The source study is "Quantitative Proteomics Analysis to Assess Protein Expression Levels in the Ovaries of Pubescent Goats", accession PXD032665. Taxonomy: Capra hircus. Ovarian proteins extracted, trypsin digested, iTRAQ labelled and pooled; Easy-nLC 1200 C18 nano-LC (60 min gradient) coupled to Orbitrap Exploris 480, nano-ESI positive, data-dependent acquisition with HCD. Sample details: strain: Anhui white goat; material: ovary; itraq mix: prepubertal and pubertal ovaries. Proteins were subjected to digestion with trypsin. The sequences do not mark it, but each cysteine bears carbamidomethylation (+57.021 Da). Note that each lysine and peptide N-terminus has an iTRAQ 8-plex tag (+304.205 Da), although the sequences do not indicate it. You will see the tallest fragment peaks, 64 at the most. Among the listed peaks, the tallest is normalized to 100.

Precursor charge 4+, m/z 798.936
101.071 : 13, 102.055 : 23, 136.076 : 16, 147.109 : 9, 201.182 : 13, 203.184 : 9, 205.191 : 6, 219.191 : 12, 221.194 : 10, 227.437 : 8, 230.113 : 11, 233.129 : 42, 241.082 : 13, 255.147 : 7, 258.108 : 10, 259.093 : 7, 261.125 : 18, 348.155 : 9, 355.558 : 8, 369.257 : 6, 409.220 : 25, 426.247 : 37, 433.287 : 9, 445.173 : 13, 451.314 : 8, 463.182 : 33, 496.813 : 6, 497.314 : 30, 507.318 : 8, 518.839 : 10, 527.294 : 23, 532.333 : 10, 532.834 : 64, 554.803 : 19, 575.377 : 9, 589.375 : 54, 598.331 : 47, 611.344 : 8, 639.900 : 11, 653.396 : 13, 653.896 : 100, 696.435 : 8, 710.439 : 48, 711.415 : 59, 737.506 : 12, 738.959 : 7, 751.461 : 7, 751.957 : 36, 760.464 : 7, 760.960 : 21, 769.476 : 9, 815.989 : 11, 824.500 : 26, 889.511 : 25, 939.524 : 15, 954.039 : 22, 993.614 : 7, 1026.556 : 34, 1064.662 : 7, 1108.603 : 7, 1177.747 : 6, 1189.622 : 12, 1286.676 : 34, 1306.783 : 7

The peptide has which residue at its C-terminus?
Arginine (R)

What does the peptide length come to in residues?
Residue count: 23.

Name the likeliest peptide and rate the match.
KQQAIELTQEEPYSDIIATPGPR (confidence 99%)

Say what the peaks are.
  653.896 b6²⁺
  532.834 b4²⁺
  711.415 y7
  589.375 b5²⁺
  710.439 b7²⁺
  598.331 y6
  233.129 PY-CO internal
  426.247 y4
  751.957 b8-H2O²⁺
  1026.556 y10
  1286.676 y12
  463.182 PYSD internal
  497.314 b3²⁺
  824.500 y8
  409.220 y4-NH3
  889.511 b10²⁺
  527.294 y5
  102.055 E immonium
  954.039 b11²⁺
  760.960 b8²⁺
  261.125 PY internal
  136.076 Y immonium
  939.524 y9
  241.082 EE-H2O internal
  101.071 Q immonium
  737.506 b1
  1189.622 y11
  230.113 TQ internal
  815.989 b9-H2O²⁺
  258.108 QE internal
  433.287 b2²⁺
  348.155 PYS internal
  1306.783 b6
  1064.662 b4
  259.093 EE internal
  993.614 b3
  255.147 y2-NH3
  1177.747 b5
  369.257 b1²⁺

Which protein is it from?
Double-strand-break repair protein rad21 homolog (A0A8C2SA78), residues 629 to 651; it is shared, with other genes numbering 2.

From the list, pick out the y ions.
y4, y5, y6, y7, y8, y9, y10, y11 and y12.